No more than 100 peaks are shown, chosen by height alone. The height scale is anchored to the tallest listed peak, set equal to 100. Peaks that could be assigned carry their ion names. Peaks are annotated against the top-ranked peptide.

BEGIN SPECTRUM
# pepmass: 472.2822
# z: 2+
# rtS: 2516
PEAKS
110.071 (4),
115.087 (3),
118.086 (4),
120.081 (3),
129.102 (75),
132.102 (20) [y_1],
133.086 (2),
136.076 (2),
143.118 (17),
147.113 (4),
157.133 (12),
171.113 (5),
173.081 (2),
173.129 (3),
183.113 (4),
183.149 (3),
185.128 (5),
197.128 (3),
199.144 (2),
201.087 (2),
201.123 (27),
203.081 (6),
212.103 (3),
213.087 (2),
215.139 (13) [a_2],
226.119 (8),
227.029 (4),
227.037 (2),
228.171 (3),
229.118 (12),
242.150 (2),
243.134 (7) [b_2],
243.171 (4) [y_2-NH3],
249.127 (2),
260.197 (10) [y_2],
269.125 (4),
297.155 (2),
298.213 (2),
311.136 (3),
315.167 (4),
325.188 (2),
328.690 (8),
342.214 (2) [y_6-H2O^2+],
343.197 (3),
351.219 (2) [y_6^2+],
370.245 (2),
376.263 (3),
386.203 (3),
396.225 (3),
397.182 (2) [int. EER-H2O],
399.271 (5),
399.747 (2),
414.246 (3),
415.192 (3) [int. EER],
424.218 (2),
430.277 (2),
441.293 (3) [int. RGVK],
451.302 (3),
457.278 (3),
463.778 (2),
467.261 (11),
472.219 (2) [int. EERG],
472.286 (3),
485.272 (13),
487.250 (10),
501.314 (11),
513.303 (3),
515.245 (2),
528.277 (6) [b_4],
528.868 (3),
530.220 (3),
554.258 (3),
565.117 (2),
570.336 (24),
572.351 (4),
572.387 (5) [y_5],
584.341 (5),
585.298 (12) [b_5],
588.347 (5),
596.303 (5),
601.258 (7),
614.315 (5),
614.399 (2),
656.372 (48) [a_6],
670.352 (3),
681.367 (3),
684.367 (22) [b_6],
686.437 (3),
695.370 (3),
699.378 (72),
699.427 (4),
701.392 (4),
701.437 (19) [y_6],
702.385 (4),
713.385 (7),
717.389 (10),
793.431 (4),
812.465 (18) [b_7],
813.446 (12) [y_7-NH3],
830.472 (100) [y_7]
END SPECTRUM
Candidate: IEERGVKL - very high, 99%
Mods: none
Chemical formula: C41H74N12O13
Error: +0.0 ppm
Share of listed intensity explained: 37%
Bond coverage: 7 of 7
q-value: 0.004
Protein: Septin-2 (SEPTIN2, Q15019)
Residues: 88-95
Species: Homo sapiens
Precursor neutral mass: 942.550 Da

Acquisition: Species sampled: Homo sapiens. The sample: material: lung tumor tissue; clinical group: non-small cell lung carcinoma; extract: MHC class I immunoprecipitation (W6/32), eluted peptides. No protease was used to prepare these peptides. Run on orbitrap.